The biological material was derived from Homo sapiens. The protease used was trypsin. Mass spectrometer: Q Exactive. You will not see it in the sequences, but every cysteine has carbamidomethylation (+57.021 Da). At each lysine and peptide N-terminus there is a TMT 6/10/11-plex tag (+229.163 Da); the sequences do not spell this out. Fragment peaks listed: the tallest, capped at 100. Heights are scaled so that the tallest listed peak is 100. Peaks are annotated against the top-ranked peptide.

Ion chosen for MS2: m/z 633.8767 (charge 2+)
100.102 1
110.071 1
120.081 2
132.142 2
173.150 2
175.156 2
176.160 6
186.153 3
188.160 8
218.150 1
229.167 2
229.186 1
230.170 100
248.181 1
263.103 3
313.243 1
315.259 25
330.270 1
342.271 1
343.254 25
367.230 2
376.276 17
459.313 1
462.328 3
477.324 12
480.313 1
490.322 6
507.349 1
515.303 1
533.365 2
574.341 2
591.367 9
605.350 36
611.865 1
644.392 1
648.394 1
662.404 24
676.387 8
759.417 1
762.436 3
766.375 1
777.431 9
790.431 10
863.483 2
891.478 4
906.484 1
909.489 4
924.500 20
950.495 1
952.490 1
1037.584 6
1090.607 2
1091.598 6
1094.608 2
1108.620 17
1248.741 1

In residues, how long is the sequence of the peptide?
Length: 7 residues.

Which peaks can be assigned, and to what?
120.081 (Imm-F), 230.170 (whole tag), 263.103 (int(FD)), 315.259 (a1), 343.254 (b1), 376.276 (y1), 459.313 (y2-H2O), 462.328 (a2), 477.324 (y2), 490.322 (b2), 574.341 (y3-NH3), 591.367 (y3), 605.350 (b3), 644.392 (y4-H2O), 648.394 (a4), 662.404 (y4), 676.387 (b4), 759.417 (y5-H2O), 762.436 (a5), 777.431 (y5), 790.431 (b5), 863.483 (a6), 891.478 (b6), 906.484 (y6-H2O), 924.500 (y6)

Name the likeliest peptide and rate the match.
1) IFDANTK | 0.90

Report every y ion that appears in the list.
y1, y2, y3, y4, y5 and y6.

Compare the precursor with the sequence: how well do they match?
+0.2 ppm, based on a calculated m/z of 633.8765.

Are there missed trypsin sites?
Zero.